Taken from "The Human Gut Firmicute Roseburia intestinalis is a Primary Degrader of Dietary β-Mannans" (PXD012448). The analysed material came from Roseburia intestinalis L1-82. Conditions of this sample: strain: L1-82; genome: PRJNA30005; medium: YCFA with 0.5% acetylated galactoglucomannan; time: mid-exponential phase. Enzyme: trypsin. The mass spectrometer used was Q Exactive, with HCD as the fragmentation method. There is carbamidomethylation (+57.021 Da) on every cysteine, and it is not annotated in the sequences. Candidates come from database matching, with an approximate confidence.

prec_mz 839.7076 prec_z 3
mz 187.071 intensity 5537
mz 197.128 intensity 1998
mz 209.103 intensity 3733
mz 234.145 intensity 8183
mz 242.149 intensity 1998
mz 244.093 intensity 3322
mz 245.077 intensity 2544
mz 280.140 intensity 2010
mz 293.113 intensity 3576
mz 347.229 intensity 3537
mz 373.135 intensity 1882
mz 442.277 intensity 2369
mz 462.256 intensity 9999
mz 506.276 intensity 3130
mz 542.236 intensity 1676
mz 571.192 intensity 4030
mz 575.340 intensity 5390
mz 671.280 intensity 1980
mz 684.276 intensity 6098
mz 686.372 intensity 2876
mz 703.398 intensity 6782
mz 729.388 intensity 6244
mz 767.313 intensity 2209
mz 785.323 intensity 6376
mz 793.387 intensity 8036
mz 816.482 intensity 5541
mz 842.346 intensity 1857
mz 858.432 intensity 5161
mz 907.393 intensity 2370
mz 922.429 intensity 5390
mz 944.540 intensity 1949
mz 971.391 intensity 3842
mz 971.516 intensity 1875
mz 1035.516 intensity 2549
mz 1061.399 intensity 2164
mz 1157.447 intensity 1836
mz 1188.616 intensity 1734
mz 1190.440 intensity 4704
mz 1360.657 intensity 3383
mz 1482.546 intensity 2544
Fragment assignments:
m/z 234.15: y2 +SK
m/z 347.23: y3 +L
m/z 462.26: y4 +D
m/z 575.34: y5 +I
m/z 703.40: y6 +Q
m/z 816.48: y7 +I
m/z 944.54: y8 +Q
m/z 1188.62: y10 +DE
m/z 1360.66: y12 +GD
m/z 571.19: b5
m/z 684.28: b6 +L
m/z 785.32: b7 +T
m/z 842.35: b8 +G
m/z 971.39: b9 +E
m/z 1157.45: b11 +GE
m/z 686.37: y6-NH3
m/z 767.31: b7-H2O
m/z 907.39: b9-CH4SO
m/z 187.07: internal GE
m/z 242.15: internal QI
m/z 244.09: internal GEG
m/z 245.08: internal DE
m/z 373.14: internal DEQ
Top hit: HM(+15.99)GDNLTGEGEGDDEQIQIDLSK [very high]
Modifications: oxidation on M2; Calculated mass: 2516.0973 Da; Precursor error: +1.5 ppm; Share of listed intensity explained: 61%; Precursor neutral mass: 2516.101 Da; Stretches of unproven order: H1-N5, G10-E11, G12-D13, D14-E15, S22-K23